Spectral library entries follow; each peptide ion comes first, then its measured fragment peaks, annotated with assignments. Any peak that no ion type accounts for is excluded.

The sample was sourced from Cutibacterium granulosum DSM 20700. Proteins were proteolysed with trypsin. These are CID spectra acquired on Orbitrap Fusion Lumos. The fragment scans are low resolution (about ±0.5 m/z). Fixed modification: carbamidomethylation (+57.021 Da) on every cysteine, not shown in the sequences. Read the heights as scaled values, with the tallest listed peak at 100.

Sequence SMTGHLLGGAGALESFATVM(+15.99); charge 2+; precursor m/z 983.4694
366.20(31) y3
584.37(39) y5
671.29(20) y6
740.29(100) b7
797.56(33) b8
913.58(28) y8
1041.58(15) y10
1053.60(58) b12
1054.50(27) b12 iso1
1166.71(26) b13
1226.65(87) y13
1295.75(51) b14
1296.72(29) b14 iso1
1382.71(23) b15
1529.92(16) b16
1600.95(65) b17
1601.94(23) b17 iso1
1701.80(49) b18
Match confidence: 0.90

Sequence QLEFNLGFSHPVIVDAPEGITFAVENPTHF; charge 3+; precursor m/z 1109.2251
353.20(15) b3-H2O
501.29(70) y4
502.29(18) y4 iso1
615.29(58) y5
616.30(15) y5 iso1
632.43(17) b5
726.45(20) y6-H2O
728.50(36) b6-NH3
744.44(62) y6
780.25(59) y14++
843.44(74) y7
884.68(21) b16++
914.54(86) y8
915.50(42) y8 iso1
997.56(19) b18++
1061.62(61) y9
1062.56(28) y9 iso1
1082.84(15) b20++
1144.62(14) y10-H2O
1156.62(18) b10-NH3
1162.65(100) y10
1163.58(42) y10 iso1
1173.70(14) b10
1291.49(23) y24++
1314.66(17) y12-H2O
1315.68(22) y12-NH3
1332.70(20) y12
1482.94(14) b13
1543.22(16) y28++
1558.87(92) y14
1559.86(67) y14 iso1
1629.81(15) y15
1630.77(16) y15 iso1
1697.06(20) b15
1697.94(14) b15 iso1
1768.01(28) b16
Match confidence: 0.99